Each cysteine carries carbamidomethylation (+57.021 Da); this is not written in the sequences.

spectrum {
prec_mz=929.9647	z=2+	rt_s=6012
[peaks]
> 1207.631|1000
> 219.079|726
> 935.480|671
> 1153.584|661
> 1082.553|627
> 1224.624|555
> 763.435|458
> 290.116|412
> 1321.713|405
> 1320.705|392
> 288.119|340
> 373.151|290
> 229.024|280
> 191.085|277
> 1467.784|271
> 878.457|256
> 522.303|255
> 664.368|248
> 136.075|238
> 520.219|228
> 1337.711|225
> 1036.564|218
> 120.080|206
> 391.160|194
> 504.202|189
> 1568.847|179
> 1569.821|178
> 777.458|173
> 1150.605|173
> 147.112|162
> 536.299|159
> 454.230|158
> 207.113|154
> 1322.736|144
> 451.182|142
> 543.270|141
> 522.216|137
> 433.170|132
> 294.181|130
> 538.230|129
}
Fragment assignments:
| m/z | ion |
|---|---|
| 147.112 | y1 +K |
| 878.457 | b7 |
| 1153.584 | b9 +KM(+15.99) |
| 1224.624 | b10 +A |
| 136.075 | imm Y |
Candidates, best first:
1. LQEKHQNKM(+15.99)AHTYSK [0.55]
2. another sequence or form [0.45]

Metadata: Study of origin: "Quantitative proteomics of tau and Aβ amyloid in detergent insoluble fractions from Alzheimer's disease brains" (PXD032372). Taxon: Homo sapiens. Sample conditions: material: frontal cortex; clinical group: Alzheimer's disease. Cleaved with trypsin. Acquisition details: instrument Orbitrap Eclipse, fragmentation HCD.